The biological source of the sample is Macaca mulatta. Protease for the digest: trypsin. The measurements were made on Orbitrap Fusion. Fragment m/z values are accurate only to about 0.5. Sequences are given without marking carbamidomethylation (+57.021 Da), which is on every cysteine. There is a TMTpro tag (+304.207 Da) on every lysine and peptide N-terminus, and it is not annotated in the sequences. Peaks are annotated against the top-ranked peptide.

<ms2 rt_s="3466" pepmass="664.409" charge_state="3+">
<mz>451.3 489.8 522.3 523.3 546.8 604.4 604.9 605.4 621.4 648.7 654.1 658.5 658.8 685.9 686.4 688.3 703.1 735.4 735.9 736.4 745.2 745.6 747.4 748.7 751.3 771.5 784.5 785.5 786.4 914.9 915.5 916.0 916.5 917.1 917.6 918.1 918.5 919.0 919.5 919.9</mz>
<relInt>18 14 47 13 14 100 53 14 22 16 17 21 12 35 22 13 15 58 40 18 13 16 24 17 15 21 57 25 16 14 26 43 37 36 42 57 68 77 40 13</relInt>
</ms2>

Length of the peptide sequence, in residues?
The peptide is 9 residues long.

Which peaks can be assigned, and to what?
y1: 451.3
y2: 522.3
y3: 621.4
y4: 784.5
b3^2: 489.8
b4^2: 546.8
b5^2: 604.4
b6^2: 685.9
b7^2: 735.4
parent-H2O^3: 658.5
y2 isotope: 523.3
y4 isotope: 785.5

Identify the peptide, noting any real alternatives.
KQINDYVAK (confidence 99%)

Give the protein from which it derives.
Serpin family A member 5 (SERPINA5, A0A5F8AF89), residues 273 to 281 (other genes whose proteins hold it: 2).